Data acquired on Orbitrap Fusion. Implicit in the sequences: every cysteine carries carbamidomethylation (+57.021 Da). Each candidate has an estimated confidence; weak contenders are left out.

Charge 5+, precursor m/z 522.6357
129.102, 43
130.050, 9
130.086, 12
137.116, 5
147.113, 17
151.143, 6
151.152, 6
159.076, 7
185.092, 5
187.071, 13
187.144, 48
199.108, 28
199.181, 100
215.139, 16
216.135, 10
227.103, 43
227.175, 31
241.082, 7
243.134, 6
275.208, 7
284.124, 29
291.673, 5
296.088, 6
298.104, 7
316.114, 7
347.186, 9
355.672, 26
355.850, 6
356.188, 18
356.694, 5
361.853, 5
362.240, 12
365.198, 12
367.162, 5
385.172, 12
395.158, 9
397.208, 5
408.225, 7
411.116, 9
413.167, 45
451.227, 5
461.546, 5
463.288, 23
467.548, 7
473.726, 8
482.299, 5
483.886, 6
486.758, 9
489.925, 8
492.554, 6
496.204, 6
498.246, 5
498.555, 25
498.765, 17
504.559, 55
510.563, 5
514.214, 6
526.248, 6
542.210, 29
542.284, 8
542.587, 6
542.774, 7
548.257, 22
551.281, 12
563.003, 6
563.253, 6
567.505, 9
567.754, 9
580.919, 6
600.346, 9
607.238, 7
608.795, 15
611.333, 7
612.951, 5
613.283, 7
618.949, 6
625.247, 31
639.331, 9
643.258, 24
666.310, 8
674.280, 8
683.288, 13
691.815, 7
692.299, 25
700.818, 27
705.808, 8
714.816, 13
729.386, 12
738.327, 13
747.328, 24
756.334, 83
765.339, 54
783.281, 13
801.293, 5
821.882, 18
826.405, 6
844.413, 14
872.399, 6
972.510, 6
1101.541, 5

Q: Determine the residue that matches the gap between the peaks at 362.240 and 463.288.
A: The separation is 101.048, consistent with threonine (T) at residue mass 101.048.

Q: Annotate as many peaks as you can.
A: y1 +K = 147.113; y2 +K = 275.208; y3 +S = 362.240; y4 +T = 463.288; y5 +H = 600.346; y6 +E = 729.386; y6(2+) = 365.198; y7 +D = 844.413; y8 +K = 972.510; y8(2+) = 486.758; y9(2+) +E = 551.281; y10(2+) +D = 608.795; y11(2+) +D = 666.310; y14(3+) +LES[+79.9663] = 580.919; b2 +LL = 227.175; b6 = 639.331; y1-H2O = 129.102; y1-NH3 = 130.086; y5-H2O(2+) = 291.673; y7-H2O = 826.405; y12-H3PO4(2+) = 700.818; y13-H3PO4(2+) = 765.339; y14-H3PO4(2+) = 821.882; y15-H3PO4(2+) = 872.399; a2 = 199.181; a6 = 611.333; int(PEG) = 284.124; int(EGE-H2O) = 298.104; int(EGE) = 316.114; int(LPEG) = 397.208; int(PEGE) = 413.167; int(PEGEE) = 542.210; int(PEGEET) = 643.258

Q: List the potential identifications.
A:
- LLPEGEETLES[+79.9663]DDEKDEHTSKK - 99%